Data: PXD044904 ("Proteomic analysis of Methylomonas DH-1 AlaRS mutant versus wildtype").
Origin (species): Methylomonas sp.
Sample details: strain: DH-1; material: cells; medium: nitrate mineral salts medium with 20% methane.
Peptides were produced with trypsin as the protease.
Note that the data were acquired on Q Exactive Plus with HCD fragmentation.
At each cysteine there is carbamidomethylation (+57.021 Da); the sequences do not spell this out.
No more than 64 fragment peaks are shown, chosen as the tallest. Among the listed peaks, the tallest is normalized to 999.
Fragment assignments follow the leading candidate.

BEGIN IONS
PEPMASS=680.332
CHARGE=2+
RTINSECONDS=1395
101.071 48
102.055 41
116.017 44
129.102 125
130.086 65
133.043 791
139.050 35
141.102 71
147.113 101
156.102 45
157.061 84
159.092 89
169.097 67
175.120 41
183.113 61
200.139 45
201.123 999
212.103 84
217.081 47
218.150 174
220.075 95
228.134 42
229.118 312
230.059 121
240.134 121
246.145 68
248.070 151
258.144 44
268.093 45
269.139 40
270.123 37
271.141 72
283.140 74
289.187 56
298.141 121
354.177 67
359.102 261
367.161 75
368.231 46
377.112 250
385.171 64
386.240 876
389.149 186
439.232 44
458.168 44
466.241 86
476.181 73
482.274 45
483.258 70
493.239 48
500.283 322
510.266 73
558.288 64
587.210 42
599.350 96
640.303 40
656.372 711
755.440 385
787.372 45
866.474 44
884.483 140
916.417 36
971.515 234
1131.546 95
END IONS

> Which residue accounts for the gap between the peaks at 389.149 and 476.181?
Delta = 87.032; match: serine (S) (residue mass 87.032).

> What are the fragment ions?
y1+ +K: 147.113
y2+ +A: 218.150
y3+ +A: 289.187
y4+ +P: 386.240
y5+ +N: 500.283
y6+ +V: 599.350
y7+ +G: 656.372
y8+ +V: 755.440
y9+ +E: 884.483
y10+ +S: 971.515
y11+ +C: 1131.546
b2+ +DI: 229.118
b3+ +C: 389.149
b4+ +S: 476.181
y1-H2O+: 129.102
y1-NH3+: 130.086
y2-H2O+: 200.139
y4-H2O+: 368.231
y5-NH3+: 483.258
y9-H2O+: 866.474
b4-H2O+: 458.168
b5-H2O+: 587.210
a2+: 201.123
int PA-CO: 141.102
int PA: 169.097
int NP: 212.103
int SE: 217.081
int CS-CO: 220.075
int CS-H2O: 230.059
int PAA: 240.134
int CS: 248.070
int GVN: 271.141
int NPA: 283.140
int NPAA: 354.177
int CSE-H2O: 359.102
int CSE: 377.112
imm E: 102.055
imm C(cam): 133.043

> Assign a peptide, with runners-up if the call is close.
1. DICSEVGVNPAAK | near certain, 99%

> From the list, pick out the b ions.
b2, b3 and b4.

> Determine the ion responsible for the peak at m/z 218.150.
The peak at m/z 218.150 is y2+: the last 2 residues (AK), charge 1+.

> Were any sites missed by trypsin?
Zero.